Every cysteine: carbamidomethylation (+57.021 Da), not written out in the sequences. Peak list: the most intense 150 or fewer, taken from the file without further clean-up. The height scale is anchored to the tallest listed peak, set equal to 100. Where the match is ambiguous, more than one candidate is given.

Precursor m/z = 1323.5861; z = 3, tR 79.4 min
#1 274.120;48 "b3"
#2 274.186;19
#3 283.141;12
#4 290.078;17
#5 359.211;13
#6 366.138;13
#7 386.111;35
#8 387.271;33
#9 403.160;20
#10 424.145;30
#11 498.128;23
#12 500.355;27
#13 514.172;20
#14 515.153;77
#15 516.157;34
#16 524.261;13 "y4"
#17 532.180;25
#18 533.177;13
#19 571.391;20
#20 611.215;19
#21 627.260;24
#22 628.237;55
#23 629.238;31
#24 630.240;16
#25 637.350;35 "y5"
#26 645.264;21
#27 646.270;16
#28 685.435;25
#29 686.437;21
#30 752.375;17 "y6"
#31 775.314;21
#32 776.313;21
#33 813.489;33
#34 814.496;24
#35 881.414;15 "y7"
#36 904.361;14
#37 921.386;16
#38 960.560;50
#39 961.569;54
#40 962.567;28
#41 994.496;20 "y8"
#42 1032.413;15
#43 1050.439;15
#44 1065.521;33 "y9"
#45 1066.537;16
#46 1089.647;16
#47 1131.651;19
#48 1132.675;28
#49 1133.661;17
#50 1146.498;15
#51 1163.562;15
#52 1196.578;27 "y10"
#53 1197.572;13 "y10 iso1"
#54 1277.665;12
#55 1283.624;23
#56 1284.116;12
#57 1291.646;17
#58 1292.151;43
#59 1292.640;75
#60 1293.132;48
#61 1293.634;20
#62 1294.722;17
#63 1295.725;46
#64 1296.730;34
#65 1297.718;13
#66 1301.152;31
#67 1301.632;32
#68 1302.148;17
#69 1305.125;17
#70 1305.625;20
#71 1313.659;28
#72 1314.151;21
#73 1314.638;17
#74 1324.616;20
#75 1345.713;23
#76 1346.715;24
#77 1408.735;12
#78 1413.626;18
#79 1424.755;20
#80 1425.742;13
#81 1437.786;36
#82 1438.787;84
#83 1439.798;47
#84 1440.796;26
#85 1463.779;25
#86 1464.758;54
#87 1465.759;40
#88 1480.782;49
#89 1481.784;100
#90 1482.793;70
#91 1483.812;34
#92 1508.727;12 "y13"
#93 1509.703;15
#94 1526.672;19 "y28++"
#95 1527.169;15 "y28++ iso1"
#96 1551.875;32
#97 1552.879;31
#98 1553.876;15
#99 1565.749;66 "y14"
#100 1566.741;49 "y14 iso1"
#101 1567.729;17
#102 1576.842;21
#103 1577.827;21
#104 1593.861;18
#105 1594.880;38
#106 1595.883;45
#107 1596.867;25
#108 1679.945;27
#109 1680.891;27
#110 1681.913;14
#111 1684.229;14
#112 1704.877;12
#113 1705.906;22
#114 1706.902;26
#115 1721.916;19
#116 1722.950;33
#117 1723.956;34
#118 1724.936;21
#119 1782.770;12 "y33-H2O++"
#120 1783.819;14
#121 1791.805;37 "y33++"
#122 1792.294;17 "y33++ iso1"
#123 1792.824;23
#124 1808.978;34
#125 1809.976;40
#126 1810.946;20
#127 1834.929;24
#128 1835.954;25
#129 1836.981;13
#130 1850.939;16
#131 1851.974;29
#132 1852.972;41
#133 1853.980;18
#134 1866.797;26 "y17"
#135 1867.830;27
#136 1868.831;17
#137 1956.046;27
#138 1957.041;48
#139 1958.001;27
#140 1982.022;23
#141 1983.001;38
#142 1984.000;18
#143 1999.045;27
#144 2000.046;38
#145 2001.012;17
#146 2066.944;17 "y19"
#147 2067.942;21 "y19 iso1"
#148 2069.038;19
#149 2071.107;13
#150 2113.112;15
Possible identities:
- MAAISESNIN(deam)LCGSHCGVSIGEDGPSQMALEDLAMFR, 0.55
- MAAISESNINLCGSHCGVSIGEDGPSQ(deam)MALEDLAMFR, 0.15
- MAAISESN(deam)INLCGSHCGVSIGEDGPSQMALEDLAMFR, 0.10
Too few site-determining ions to place the modification firmly.

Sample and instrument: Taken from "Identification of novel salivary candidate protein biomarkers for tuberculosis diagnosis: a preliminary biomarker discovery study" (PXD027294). Species sampled: Homo sapiens. The sample: material: saliva. Proteins were cut into peptides with trypsin. The spectra come from Q Exactive, and fragmentation was by HCD.